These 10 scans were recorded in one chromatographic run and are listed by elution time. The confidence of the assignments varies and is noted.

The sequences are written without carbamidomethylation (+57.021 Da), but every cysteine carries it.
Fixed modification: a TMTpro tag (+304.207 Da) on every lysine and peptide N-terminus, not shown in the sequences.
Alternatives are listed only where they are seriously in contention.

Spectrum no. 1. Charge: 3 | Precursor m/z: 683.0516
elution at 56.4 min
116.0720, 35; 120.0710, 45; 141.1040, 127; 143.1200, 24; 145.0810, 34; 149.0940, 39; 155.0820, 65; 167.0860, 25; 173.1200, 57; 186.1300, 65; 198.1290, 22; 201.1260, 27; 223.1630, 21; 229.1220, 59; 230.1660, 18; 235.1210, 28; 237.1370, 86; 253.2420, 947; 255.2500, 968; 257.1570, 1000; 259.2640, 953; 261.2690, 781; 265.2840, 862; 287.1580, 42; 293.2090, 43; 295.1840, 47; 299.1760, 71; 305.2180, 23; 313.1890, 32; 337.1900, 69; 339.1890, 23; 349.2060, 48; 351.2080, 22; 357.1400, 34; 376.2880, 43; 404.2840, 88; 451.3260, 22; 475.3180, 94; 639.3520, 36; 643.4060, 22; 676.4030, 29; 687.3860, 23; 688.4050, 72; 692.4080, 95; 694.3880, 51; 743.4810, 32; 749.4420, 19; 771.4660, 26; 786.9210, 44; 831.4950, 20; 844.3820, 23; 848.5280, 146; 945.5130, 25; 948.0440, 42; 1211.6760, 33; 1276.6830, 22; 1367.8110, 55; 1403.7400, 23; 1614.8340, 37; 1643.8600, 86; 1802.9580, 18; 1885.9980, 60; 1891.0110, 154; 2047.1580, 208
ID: VAPAQPSEDGPSRK [probable, 90%]
Mods: only the fixed ones; Formula: C76[13C]14H149N21[15N]4O28; Precursor error: -1.2 ppm; Backbone bonds with an ion: 6 of 13; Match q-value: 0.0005; Order not shown by the fragments: P3-A4, P6-D9, G10-R13
What each peak is:
848.53,y5
475.32,b2
404.28,b1
1643.86,y13
786.92,y12++
376.29,a1
771.47,b5
1276.68,y9
643.41,b4
451.33,y1
831.50,y5-NH3

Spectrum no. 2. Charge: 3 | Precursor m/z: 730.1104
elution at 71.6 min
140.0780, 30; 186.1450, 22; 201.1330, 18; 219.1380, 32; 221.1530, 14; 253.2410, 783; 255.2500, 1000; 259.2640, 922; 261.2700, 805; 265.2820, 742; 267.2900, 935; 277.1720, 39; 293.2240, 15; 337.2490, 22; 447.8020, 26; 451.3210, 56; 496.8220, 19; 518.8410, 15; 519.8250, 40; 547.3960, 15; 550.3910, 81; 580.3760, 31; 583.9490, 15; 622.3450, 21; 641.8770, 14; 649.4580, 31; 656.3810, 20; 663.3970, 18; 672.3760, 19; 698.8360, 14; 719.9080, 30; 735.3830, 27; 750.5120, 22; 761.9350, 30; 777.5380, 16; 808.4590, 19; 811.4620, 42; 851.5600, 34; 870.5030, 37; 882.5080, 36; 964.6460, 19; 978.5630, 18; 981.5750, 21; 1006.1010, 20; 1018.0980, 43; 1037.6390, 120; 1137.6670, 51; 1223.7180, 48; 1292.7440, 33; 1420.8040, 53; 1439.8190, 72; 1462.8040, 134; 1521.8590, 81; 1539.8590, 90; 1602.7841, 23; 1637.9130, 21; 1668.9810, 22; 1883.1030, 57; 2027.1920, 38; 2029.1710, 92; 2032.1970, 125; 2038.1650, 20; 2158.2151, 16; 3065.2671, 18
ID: KNADVSSQTVVK [probable, 90%]
Mods: only the fixed ones; Formula: C77[13C]21H169N19[15N]6O29; Precursor error: +2.2 ppm; Backbone bonds with an ion: 7 of 11; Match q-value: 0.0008; Order not shown by the fragments: K1-N2, A3-D4, V5-S6, S7-Q8
What each peak is:
1037.64,b4
1539.86,b9
550.39,y2
1521.86,b9-H2O
451.32,y1
1420.80,b8-H2O
1223.72,b6
811.46,b10-NH3++
851.56,b2
1292.74,b7-H2O
649.46,y3
719.91,b8++
761.94,b9-NH3++
750.51,y4

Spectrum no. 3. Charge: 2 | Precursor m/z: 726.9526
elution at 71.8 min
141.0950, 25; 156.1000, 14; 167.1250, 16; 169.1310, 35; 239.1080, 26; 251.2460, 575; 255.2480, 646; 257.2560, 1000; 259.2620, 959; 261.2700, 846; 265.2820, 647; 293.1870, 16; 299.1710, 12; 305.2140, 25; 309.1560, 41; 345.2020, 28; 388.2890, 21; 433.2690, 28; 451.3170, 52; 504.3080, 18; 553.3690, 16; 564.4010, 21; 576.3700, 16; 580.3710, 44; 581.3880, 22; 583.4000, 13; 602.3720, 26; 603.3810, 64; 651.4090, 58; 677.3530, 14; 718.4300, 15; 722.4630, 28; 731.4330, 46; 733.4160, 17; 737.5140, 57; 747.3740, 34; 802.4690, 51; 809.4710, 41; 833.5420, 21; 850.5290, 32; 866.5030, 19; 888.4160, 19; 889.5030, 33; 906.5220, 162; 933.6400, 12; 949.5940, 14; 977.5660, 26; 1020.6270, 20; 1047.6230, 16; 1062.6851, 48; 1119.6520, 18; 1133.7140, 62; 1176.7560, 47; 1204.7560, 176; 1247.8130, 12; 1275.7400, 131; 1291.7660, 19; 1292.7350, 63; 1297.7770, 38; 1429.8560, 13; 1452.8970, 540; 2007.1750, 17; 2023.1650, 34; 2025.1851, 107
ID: QAVQASIK [probable, 90%]
Mods: only the fixed ones; Formula: C52[13C]14H115N13[15N]4O18; Precursor error: -3.5 ppm; Backbone bonds with an ion: 7 of 7; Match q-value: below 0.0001; Order not shown by the fragments: none
What each peak is:
1452.90,parent
603.38,b3
451.32,y1
802.47,b5
731.43,b4
889.50,b6
850.53,y5
433.27,b1
722.46,y4
305.21,cleaved tag
564.40,y2
1020.63,y7
504.31,b2
718.43,parent-NH3++
949.59,y6

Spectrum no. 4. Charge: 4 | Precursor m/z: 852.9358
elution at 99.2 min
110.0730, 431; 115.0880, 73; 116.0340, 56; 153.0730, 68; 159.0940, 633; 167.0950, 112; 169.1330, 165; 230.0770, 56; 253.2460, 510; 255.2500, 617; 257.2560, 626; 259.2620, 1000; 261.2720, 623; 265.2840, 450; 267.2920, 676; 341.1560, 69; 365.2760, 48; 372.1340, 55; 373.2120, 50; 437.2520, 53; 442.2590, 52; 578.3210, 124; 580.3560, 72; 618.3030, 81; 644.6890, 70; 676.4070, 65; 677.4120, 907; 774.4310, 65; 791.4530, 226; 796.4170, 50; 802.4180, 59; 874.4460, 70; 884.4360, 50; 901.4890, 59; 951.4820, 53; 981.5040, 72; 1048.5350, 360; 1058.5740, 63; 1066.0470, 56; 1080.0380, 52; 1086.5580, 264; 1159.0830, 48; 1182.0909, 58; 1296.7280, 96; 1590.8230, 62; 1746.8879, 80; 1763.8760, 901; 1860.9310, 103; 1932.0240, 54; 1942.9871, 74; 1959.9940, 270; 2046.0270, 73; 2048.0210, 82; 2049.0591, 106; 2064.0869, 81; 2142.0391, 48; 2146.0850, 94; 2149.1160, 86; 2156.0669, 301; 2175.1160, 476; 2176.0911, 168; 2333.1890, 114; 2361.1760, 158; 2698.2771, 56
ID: CLHSVGQPLTGHGDPVSQWPCNPEK [confident, 99%]
Mods: only the fixed ones; Formula: C136[13C]14H232N38[15N]4O44S2; Precursor error: +4.1 ppm; Backbone bonds with an ion: 14 of 24; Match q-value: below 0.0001; Order not shown by the fragments: C1-L2, H3-S4, G6-Q7, P8-H12, G13-D14, S17-Q18, E24-K25
What each peak is:
677.41,y3
1763.88,b14
159.09,imm W
2175.12,b18
110.07,imm H
1048.54,y6
1959.99,b16
1086.56,b7
791.45,y4
2361.18,b19
578.32,b2
1860.93,b15
1942.99,b16-NH3
580.36,y2
774.43,y4-NH3
1058.57,a7
901.49,b5
802.42,b4
372.13,internal-PCN
951.48,y5
437.25,a1
796.42,b12++

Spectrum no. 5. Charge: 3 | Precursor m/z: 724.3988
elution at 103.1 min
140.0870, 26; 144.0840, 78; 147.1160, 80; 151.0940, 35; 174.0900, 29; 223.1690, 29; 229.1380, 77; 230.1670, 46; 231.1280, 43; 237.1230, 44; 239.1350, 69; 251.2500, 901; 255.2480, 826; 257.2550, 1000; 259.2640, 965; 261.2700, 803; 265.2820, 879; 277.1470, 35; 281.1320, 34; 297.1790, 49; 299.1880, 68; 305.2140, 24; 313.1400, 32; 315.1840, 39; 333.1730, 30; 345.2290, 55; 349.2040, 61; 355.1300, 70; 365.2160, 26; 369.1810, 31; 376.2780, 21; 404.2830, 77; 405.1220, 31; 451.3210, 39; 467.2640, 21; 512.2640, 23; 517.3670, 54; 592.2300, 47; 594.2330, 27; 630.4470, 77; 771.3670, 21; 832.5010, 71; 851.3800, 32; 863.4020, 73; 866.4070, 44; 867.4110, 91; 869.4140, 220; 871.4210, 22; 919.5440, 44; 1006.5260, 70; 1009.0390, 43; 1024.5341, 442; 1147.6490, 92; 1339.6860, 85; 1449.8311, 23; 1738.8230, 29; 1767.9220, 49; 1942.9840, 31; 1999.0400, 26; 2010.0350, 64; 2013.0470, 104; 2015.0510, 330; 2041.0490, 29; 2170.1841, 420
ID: VLISDSLDPCCRK [probable, 90%]
Mods: only the fixed ones; Formula: C80[13C]14H161N21[15N]4O28S2; Precursor error: +0.5 ppm; Backbone bonds with an ion: 7 of 12; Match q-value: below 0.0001; Order not shown by the fragments: S4-D5, L7-D8, P9-R12
What each peak is:
1024.53,y5
1147.65,b8
1339.69,y8
404.28,b1
630.45,b3
832.50,b5
517.37,b2
1767.92,y12
919.54,b6
451.32,y1
305.21,cleaved tag
771.37,y10++

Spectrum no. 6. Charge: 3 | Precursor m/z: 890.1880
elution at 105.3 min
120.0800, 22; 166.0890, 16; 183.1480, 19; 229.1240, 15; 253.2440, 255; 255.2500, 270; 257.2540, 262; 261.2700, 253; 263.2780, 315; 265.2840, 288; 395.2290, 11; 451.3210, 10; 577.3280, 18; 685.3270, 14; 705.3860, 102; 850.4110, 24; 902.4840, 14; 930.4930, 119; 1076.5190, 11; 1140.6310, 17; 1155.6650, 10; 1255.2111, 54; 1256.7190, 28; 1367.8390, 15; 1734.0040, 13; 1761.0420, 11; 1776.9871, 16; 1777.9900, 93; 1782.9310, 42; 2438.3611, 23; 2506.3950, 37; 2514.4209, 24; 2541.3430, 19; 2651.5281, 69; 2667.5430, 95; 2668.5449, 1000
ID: VQAEQVLNDKENQIK [possible, 60%]
What each peak is:
2668.54,parent
1367.84,y6
1734.00,b10
451.32,y1

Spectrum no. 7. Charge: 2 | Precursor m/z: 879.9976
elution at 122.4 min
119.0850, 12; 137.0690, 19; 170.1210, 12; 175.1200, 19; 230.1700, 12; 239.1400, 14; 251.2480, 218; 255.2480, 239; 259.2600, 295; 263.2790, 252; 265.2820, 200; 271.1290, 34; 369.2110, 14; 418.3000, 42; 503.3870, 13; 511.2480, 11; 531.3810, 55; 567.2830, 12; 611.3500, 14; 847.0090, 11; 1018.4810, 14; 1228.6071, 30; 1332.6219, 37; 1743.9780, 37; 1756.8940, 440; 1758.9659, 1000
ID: LIPIDEYCK [probable, 90%]
Mods: only the fixed ones; Formula: C68[13C]14H133N13[15N]4O22S; Precursor error: -4.3 ppm; Backbone bonds with an ion: 4 of 8; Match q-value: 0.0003; Order not shown by the fragments: P3-I4, D5-Y7, C8-K9
What each peak is:
531.38,b2
418.30,b1
1228.61,y7
611.35,y2
1018.48,y5
503.39,a2

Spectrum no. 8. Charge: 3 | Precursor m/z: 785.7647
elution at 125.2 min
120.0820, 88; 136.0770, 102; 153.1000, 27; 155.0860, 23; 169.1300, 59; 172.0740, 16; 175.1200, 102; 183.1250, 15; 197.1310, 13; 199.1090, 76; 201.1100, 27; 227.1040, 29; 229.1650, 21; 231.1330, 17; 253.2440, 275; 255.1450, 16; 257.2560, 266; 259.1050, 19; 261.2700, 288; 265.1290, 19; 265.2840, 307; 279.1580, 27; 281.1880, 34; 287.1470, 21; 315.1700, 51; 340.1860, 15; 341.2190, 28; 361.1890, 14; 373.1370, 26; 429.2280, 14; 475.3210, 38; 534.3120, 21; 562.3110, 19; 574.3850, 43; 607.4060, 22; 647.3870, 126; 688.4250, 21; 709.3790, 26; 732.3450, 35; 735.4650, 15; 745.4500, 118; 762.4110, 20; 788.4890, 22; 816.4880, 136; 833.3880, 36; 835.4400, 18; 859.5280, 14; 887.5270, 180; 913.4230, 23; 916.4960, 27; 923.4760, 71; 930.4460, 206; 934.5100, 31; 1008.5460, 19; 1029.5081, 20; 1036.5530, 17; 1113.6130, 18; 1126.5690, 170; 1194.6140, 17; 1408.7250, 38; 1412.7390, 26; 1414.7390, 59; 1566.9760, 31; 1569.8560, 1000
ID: ADLSGSVLDCANLQGVK [probable, 90%]
Mods: only the fixed ones; Formula: C88[13C]14H173N23[15N]4O33S; Precursor error: -1.6 ppm; Backbone bonds with an ion: 4 of 16; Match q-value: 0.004; Order not shown by the fragments: A1-S6, L8-L13, G15-K17
What each peak is:
934.51,b7
916.50,b7-H2O
607.41,y3
835.44,b6
735.47,y4
Looks chimeric with: GIVNGAAPELPVPTGGPMAGSR, 3+, precursor 784.76. Ions: y1 175.12, b2 475.32, b3 574.39, y8 732.35, b5 745.45, b6 816.49, y9 833.39, b7 887.53, y10 930.45, y11 1029.51, y12 1126.57

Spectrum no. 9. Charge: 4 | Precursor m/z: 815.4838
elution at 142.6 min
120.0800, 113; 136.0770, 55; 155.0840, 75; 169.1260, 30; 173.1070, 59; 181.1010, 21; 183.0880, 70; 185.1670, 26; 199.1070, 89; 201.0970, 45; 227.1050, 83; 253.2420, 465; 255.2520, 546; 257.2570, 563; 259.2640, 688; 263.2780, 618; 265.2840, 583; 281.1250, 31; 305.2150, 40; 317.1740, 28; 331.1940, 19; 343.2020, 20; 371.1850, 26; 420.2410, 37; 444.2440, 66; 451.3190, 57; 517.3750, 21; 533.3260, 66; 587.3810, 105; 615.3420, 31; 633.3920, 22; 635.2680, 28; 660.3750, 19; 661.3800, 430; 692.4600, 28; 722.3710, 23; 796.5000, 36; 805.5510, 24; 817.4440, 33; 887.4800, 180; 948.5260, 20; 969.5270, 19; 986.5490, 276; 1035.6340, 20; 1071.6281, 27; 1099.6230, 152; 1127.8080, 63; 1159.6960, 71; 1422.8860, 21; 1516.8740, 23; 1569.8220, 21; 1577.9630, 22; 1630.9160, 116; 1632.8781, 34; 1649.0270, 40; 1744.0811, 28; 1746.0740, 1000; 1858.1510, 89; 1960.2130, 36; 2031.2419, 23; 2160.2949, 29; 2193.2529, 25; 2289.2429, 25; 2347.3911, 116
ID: DIQPEVLEATIPGKPGAELQLK [confident, 99%]
Mods: only the fixed ones; Formula: C129[13C]21H251N29[15N]6O43; Precursor error: +0.1 ppm; Backbone bonds with an ion: 15 of 21; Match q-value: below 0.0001; Order not shown by the fragments: P4-E5, T10-I11, P15-E18, Q20-L21
What each peak is:
1746.07,y11
661.38,b3
986.55,b6
887.48,b5
1099.62,b7
587.38,internal-PGK
1159.70,y8
533.33,b2
451.32,y1
305.22,cleaved tag
1649.03,y10
420.24,b1
796.50,y9++
1960.21,y13
2160.29,y15
692.46,y3
1071.63,y15-H2O++
805.55,y4
2031.24,y14
633.39,a3
969.53,b6-NH3

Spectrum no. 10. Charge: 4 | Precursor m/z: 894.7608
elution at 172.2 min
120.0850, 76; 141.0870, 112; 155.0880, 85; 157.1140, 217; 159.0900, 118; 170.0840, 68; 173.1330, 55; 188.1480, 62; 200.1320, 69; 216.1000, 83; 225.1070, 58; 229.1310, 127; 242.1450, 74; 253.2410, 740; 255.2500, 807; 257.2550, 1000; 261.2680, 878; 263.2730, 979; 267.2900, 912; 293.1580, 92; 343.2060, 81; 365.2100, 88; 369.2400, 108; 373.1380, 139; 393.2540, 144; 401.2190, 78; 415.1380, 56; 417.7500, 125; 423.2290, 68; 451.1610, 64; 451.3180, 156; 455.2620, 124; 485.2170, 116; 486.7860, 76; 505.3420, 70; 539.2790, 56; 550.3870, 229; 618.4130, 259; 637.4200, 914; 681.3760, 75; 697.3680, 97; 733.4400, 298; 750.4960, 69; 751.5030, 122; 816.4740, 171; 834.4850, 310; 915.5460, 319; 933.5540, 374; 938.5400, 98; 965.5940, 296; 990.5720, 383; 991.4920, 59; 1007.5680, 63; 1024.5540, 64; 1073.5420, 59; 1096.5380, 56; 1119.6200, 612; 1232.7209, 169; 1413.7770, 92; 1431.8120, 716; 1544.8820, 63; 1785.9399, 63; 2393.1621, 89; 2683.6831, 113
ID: SILDTVGELQAIELNLNQNQISQISVK [confident, 99%]
Mods: only the fixed ones; Formula: C144[13C]14H269N37[15N]4O51; Precursor error: +2.1 ppm; Backbone bonds with an ion: 13 of 26; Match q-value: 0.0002; Order not shown by the fragments: S1-L3, L9-A11, E13-I21, S22-Q23
What each peak is:
637.42,y3
1431.81,b11
1119.62,b8
990.57,b7
933.55,b6
915.55,b6-H2O
834.49,b5
733.44,b4
965.59,y6
618.41,b3
550.39,y2
816.47,b5-H2O
451.32,y1
455.26,internal-LNLN
1413.78,b11-H2O
750.50,y4
1007.57,y15-H2O++
1544.88,b12

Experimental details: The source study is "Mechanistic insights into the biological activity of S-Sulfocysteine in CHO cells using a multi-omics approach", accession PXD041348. The sample under study is from Cricetulus griseus. Recorded for this sample: run type: fraction series; strain: CHO-K1 GS; material: cells; extract: tryptic peptides, high pH reversed-phase fraction; fraction: fraction 3. Protein cleavage by trypsin. MS/MS acquired on timsTOF Pro.